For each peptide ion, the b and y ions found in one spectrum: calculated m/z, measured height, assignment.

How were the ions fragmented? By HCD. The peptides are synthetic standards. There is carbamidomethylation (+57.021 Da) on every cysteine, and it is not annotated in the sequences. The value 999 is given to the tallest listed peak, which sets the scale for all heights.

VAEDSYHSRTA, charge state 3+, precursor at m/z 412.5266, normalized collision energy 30
171.11:138 [b2]|286.15:373 [y5²⁺]|347.20:68 [y3]|367.68:95 [y6²⁺]
411.20:346 [y7²⁺]|434.24:513 [y4]|468.71:318 [y8²⁺]|533.23:416 [y9²⁺]
568.75:999 [y10²⁺]|571.29:719 [y5]|734.36:168 [y6]|821.39:141 [y7]
936.42:208 [y8]

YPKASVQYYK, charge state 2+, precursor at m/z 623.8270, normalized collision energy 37
147.11:517 [y1]|261.12:157 [b2]|310.18:408 [y2]|387.71:35 [b7²⁺]
389.22:79 [b3]|460.26:114 [b4]|469.24:38 [b8²⁺]|473.24:339 [y3]
493.77:209 [y8²⁺]|542.30:367 [y9²⁺]|547.29:41 [b5]|601.30:182 [y4]
646.36:102 [b6]|700.37:120 [y5]|774.41:266 [b7]|787.40:379 [y6]
858.44:999 [y7]|937.48:178 [b8]|986.53:558 [y8]|1083.58:154 [y9]

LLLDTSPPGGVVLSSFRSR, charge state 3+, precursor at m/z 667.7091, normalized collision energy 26
175.12:38 [y1]|227.18:488 [b2]|340.26:68 [b3]|455.29:65 [b4]
556.33:33 [b5]|582.83:11 [y11²⁺]|631.35:72 [y12²⁺]|643.37:48 [b6]
679.88:999 [y13²⁺]|723.40:482 [y14²⁺]|773.92:558 [y15²⁺]|831.43:839 [y16²⁺]
852.47:18 [y7]|887.98:944 [y17²⁺]|944.52:40 [y18²⁺]

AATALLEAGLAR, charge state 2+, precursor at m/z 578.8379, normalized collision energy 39
143.08:161 [b2]|175.12:238 [y1]|244.13:243 [b3]|246.16:67 [y2]
315.17:129 [b4]|359.24:29 [y3]|365.22:41 [y7²⁺]|416.26:221 [y4]
428.25:49 [b5]|487.30:602 [y5]|616.34:717 [y6]|729.43:999 [y7]
842.51:604 [y8]|913.55:288 [y9]|1014.59:126 [y10]

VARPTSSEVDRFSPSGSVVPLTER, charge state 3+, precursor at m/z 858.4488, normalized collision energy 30
171.11:169 [b2]|175.12:957 [y1]|327.21:898 [b3]|357.71:63 [y6²⁺]
571.31:106 [y11²⁺]|599.81:285 [b11²⁺]|615.35:355 [y5]|714.41:100 [y6]
716.86:164 [b13²⁺]|766.41:990 [y14²⁺]|828.42:307 [b8]|873.46:284 [y16²⁺]
930.47:260 [b18²⁺]|980.00:505 [b19²⁺]|1025.02:191 [y19²⁺]|1042.52:394 [b10]
1075.54:166 [y20²⁺]|1124.07:999 [y21²⁺]|1200.11:263 [b23²⁺]|1228.65:110 [y12]
1375.72:113 [y13]

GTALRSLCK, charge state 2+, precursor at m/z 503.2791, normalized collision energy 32
147.11:959 [y1]|159.08:475 [b2]|230.11:77 [b3]|250.15:4 [b5²⁺]
293.67:16 [b6²⁺]|307.14:999 [y2]|332.18:18 [y5²⁺]|343.20:35 [b4]
350.21:52 [b7²⁺]|388.73:144 [y6²⁺]|420.23:60 [y3]|424.24:583 [y7²⁺]
430.23:42 [b8²⁺]|474.77:419 [y8²⁺]|499.30:189 [b5]|507.26:142 [y4]
586.33:195 [b6]|663.36:207 [y5]|699.41:624 [b7]|776.44:227 [y6]
847.48:432 [y7]|859.45:362 [b8]|948.53:6 [y8]

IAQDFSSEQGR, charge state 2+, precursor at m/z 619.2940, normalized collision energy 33
175.12:459 [y1]|185.13:406 [b2]|232.14:282 [y2]|313.19:166 [b3]
360.20:302 [y3]|428.21:147 [b4]|489.24:327 [y4]|527.23:127 [y9²⁺]
575.28:61 [b5]|576.27:577 [y5]|663.31:996 [y6]|810.37:696 [y7]
925.40:999 [y8]|1053.46:391 [y9]|1124.50:325 [y10]

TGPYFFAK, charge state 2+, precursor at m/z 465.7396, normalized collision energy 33
147.11:302 [y1]|159.08:280 [b2]|218.15:206 [y2]|338.18:31 [y5²⁺]
365.22:270 [y3]|386.71:999 [y6²⁺]|415.22:94 [y7²⁺]|512.29:515 [y4]
675.35:657 [y5]|772.40:380 [y6]|829.42:234 [y7]